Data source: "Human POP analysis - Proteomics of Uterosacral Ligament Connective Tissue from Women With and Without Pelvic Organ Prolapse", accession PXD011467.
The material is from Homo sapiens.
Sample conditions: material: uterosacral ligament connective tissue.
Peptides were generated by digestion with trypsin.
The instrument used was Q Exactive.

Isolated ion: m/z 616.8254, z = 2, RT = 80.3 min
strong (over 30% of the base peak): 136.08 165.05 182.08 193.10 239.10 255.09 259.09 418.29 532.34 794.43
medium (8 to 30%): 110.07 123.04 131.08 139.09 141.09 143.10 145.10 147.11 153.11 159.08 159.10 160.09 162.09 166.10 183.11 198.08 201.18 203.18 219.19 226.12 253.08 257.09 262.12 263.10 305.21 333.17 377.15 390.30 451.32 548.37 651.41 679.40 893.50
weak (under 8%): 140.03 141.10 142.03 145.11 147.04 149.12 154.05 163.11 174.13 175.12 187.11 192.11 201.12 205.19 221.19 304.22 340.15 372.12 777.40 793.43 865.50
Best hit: [iTRAQ8plex]-INFDVTGY
Chance of being right: 99%
Other possibilities: -
PTMs: an iTRAQ 8-plex tag on the N-terminus | Elemental formula: C50[13C]7H85N12[15N]O17 | Theoretical neutral mass: 1231.6392 Da | Precursor mass error: -2.4 ppm | Bonds covered: 7 of 7 | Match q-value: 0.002 | Measured neutral mass: 1231.636 Da | Residues whose order the peaks leave open: none
Assigned peaks: 131.08 [int. TG-CO]; 136.08 [immonium Y]; 159.08 [int. TG]; 182.08 [y1]; 183.11 [int. VT-H2O]; 201.12 [int. VT]; 239.10 [y2]; 262.12 [int. NF]; 263.10 [int. FD]; 340.15 [y3]; 377.15 [int. NFD]; 390.30 [a1]; 418.29 [b1]; 532.34 [b2]; 651.41 [a3]; 679.40 [b3]; 777.40 [b4-NH3]; 794.43 [b4]; 865.50 [a5]; 893.50 [b5]